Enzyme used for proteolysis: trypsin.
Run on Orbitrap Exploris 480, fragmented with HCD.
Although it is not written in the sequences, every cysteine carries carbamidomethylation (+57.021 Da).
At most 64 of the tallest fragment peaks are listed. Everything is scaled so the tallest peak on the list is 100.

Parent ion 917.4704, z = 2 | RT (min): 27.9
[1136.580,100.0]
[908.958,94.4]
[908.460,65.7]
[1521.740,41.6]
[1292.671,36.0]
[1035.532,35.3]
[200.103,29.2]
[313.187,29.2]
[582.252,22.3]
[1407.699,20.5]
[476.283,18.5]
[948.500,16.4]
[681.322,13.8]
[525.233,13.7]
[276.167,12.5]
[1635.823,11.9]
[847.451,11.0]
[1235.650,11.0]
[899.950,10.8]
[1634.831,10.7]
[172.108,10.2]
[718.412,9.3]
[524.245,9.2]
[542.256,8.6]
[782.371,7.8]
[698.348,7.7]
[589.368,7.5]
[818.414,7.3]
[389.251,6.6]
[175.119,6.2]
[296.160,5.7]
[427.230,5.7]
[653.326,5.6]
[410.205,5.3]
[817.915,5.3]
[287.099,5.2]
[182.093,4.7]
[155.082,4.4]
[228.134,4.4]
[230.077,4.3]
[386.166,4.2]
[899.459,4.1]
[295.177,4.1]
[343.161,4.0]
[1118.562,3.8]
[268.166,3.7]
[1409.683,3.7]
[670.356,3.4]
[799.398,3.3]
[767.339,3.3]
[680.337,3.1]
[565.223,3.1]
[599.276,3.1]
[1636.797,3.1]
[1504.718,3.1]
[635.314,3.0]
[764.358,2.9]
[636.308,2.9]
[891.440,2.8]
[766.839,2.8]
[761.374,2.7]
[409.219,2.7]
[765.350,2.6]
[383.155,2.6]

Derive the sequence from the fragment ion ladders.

The 2+ precursor at m/z 917.4704 corresponds to a neutral mass of 1832.926 Da.

y-ion ladder, read starting at the C-terminus, from H2O plus a proton (19.018):
y1 175.119: +156.101 = R
y2 276.167: +101.048 = T
y3 389.251: +113.084 = L/I
y4 476.283: +87.032 = S
y5 589.368: +113.085 = L/I
y6 718.412: +129.044 = E
y7 847.451: +129.039 = E
y8 948.500: +101.049 = T
y9 1035.532: +87.032 = S
y10 1136.580: +101.048 = T
y11 1235.650: +99.070 = V
y12 1292.671: +57.021 = G
y13 1407.699: +115.028 = D
y14 1521.740: +114.041 = N
y15 1634.831: +113.091 = L/I
Remainder from the last y ion to MH+: 199.10 = a gap that may be A + Q (this step gives no order)

We read the b series from the N-terminus, starting from a proton (1.007):
b2 200.103: +199.096 = a gap that may be A + Q (this step gives no order)
b3 313.187: +113.084 = L/I
b4 427.230: +114.043 = N
b5 542.256: +115.026 = D
b6 599.276: +57.020 = G
b7 698.348: +99.072 = V
b8 799.398: +101.050 = T

Putting the steps together: [gap 199.096]LNDGVTSTEELSLTR. This is not a full sequence. Each L may be isoleucine.

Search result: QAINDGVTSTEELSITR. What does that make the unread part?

199.096: QA, 199.096 by calculation
Peptide mass: 1832.912 Da (calculated).

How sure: 99%
Annotated peaks:
y10: 1136.580
prec-NH3²⁺: 908.958
prec-H2O²⁺: 908.460
y14: 1521.740
y12: 1292.671
y9: 1035.532
b2: 200.103
b3: 313.187
b6-NH3: 582.252
y13: 1407.699
y4: 476.283
y8: 948.500
b7-NH3: 681.322
b5-NH3: 525.233
y2: 276.167
y15 13C: 1635.823
y7: 847.451
y11: 1235.650
y15: 1634.831
a2: 172.108
y6: 718.412
b5-H2O: 524.245
b5: 542.256
b8-NH3: 782.371
b7: 698.348
y5: 589.368
y15²⁺ 13C: 818.414
y3: 389.251
y1: 175.119
b3-NH3: 296.160
b4: 427.230
b4-NH3: 410.205
y15²⁺: 817.915
internal NDG: 287.099
b2-H2O: 182.093
internal IN: 228.134
internal ND: 230.077
internal NDGV: 386.166
b3-H2O: 295.177
internal IND: 343.161
y10-H2O: 1118.562
a7: 670.356
b8: 799.398
b7-H2O: 680.337
b6: 599.276
y14-NH3: 1504.718
y14²⁺: 761.374
b4-H2O: 409.219